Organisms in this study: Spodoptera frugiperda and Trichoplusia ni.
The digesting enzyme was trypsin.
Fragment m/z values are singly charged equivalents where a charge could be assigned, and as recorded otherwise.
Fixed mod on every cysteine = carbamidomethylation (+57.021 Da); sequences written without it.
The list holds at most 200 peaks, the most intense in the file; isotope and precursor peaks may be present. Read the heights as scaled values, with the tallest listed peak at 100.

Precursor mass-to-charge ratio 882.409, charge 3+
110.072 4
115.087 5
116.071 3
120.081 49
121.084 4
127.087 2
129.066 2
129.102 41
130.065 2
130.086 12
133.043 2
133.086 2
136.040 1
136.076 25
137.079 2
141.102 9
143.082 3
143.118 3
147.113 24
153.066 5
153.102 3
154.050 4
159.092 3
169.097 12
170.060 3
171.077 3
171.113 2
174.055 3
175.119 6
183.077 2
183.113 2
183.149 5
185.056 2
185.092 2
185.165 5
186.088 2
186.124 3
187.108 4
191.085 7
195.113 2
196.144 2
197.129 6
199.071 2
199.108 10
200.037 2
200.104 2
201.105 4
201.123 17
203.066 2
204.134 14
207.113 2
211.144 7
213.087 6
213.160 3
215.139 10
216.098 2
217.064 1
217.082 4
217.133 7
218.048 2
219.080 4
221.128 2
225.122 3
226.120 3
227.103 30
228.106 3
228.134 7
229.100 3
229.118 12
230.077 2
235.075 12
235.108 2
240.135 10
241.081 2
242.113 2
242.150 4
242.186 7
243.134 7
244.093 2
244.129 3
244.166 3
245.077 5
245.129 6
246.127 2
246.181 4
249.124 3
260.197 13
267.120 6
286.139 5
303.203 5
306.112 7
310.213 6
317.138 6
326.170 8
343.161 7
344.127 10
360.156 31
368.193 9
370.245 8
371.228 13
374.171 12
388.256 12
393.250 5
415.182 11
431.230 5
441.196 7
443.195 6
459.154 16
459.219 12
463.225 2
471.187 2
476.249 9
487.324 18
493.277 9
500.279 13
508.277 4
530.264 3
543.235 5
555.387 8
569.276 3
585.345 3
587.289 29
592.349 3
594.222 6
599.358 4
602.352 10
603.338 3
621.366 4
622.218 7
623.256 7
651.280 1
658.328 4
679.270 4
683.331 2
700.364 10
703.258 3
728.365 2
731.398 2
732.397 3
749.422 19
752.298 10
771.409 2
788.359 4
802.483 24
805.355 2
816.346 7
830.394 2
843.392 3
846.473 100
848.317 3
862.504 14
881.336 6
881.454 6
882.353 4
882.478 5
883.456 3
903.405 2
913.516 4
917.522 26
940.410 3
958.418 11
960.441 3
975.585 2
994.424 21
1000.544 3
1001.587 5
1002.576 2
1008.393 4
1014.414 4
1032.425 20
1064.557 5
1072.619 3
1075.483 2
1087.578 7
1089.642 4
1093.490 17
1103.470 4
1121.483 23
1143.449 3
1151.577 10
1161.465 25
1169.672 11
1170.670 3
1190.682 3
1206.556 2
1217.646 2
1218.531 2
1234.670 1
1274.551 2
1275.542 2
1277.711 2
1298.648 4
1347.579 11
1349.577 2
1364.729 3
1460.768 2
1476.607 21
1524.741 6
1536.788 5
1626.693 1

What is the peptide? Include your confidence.
IKEEPMDDYPEFSM[Oxidation]APFDVQIK (99%)

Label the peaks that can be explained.
846.47 y7+ | 120.08 immonium F | 129.10 y1-H2O+ | 360.16 internal PFD | 136.08 immonium Y | 147.11 y1+ | 1121.48 b9+ | 749.42 y6+ | 487.32 y4+ | 1093.49 a9+ | 459.15 internal PMDD | 371.23 b3+ | 260.20 y2+ | 388.26 y3+ | 130.09 y1-NH3+ | 374.17 internal PEF | 958.42 b8+ | 1347.58 b11+ | 344.13 internal PMD | 700.36 internal PFDVQI | 602.35 y5+ | 1151.58 y10+ | 370.25 y3-H2O+ | 242.19 b2+ | 622.22 internal PMDDY | 343.16 internal DVQ | 1087.58 y10-CH4SO+ | 306.11 internal SM[Oxidation]A | 1524.74 y13+ | 1298.65 y11+ | 1103.47 b9-H2O+ | 121.08 immonium F isotope | 732.40 y6-NH3+ | 1000.54 y9-CH4SO+ | 244.17 y4++ | 940.41 b8-H2O+ | 843.39 b7+ | 1218.53 b10+ | 728.37 b6+ | 137.08 immonium Y isotope

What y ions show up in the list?
y1, y2, y3, y4, y5, y6, y7, y10, y11 and y13.